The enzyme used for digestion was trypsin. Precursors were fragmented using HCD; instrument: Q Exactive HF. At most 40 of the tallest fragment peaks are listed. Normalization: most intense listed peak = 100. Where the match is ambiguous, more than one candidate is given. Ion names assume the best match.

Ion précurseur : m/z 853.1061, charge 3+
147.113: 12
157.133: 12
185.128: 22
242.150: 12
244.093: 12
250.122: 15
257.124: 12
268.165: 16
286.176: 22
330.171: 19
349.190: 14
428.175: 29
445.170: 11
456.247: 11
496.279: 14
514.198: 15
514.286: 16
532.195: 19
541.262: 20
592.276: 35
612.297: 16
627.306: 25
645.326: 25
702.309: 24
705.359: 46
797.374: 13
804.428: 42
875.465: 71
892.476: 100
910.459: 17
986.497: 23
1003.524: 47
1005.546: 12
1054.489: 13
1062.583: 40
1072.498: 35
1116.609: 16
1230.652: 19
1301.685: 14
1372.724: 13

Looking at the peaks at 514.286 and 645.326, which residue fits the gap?
A difference of 131.040 is observed; it matches methionine (M), residue mass 131.040.

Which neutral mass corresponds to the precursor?
Multiplying (m/z − 1.00728) by 3 gives a neutral mass of 2556.296 Da.

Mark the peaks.
y1 at 147.113, y2 at 250.122, y3 at 349.190, y5 at 592.276, y6 at 705.359, y7 at 804.428, y8 at 875.465, y9 at 1003.524, y10 at 1116.609, y11 at 1230.652, y12 at 1301.685, y13 at 1372.724, b2 at 185.128, b3 at 286.176, b5 at 514.286, b6 at 645.326, b10 at 1072.498, y9-NH3 at 986.497, b3-H2O at 268.165, b5-H2O at 496.279, b10-H2O at 1054.489, a2 at 157.133, internal QI at 242.150, internal DQ at 244.093, internal AAN at 257.124, internal PSDQ at 428.175, internal VINE at 456.247, internal PSDQI at 541.262, internal PSDQIA at 612.297

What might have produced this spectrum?
IATLDMPSDQIAANLQAVINEVCK
Match confidence: 0.99

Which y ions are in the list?
y1, y2, y3, y5, y6, y7, y8, y9, y10, y11, y12 and y13.

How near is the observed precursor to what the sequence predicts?
The error is +1.4 ppm relative to the theoretical m/z of 853.1049.